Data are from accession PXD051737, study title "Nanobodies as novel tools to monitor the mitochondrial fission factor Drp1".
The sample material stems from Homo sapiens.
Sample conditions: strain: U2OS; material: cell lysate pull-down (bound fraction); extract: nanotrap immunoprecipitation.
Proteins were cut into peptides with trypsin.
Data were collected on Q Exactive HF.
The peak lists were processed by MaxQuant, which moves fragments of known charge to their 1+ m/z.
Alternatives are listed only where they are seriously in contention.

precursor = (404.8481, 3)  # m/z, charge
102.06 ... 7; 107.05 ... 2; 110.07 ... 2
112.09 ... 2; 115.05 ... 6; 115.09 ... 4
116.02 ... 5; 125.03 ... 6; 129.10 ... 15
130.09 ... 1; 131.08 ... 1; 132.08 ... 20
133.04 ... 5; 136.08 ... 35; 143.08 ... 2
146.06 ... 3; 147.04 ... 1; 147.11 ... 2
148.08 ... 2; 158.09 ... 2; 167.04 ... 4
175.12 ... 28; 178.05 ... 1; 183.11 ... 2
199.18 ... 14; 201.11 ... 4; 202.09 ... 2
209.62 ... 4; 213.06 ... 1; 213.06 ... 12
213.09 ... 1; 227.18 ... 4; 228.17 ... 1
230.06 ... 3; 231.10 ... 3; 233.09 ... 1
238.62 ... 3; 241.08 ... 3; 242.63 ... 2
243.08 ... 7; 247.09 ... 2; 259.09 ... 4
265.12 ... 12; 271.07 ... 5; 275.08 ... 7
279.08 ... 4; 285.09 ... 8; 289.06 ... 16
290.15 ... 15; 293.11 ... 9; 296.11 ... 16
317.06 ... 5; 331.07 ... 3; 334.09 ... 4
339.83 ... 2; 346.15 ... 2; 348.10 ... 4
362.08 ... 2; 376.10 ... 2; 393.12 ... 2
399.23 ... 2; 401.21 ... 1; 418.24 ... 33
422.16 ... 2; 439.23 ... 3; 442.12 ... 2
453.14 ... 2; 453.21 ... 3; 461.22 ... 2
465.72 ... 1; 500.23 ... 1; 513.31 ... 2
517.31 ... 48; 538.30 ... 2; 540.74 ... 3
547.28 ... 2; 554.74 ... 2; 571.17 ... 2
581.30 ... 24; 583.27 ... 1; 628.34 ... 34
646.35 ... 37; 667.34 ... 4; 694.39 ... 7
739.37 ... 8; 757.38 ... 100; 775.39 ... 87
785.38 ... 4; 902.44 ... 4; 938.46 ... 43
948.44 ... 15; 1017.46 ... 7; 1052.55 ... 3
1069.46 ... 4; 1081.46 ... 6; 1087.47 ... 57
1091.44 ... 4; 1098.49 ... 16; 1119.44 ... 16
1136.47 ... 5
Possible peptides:
1) NC[+57.0215]YEEVKDR (prob. 99%)
Bonds covered: 8 of 8
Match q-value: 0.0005
From protein: Cofilin-1 (CFL1, P23528)
Protein's organism: Homo sapiens
Neutral mass: 1211.522 Da
Cleavage: one end was not made by the enzyme
Residues whose order the peaks leave open: none
Fragment assignments: imm. E 102.06; imm. R-17 112.09; imm. C(cam) 133.04; imm. Y 136.08; y1-17 158.09; y1 175.12; y3-17^2+ 201.11; y3^2+ 209.62; VK internal 228.17; EE-28 internal 231.10; EE-18 internal 241.08; a2 247.09; EE internal 259.09; YE-28 internal 265.12; b2 275.08; y2 290.15; YE internal 293.11; y3-17 401.21; y3 418.24; YEE internal 422.16; C[+57.0215]YE internal 453.14; y7-17^2+ 461.22; y4 517.31; y8-18^2+ 540.74; y5-18 628.34; y5 646.35; y6-18 757.38; y6 775.39; y7 938.46; y8-17 1081.46; y8 1098.49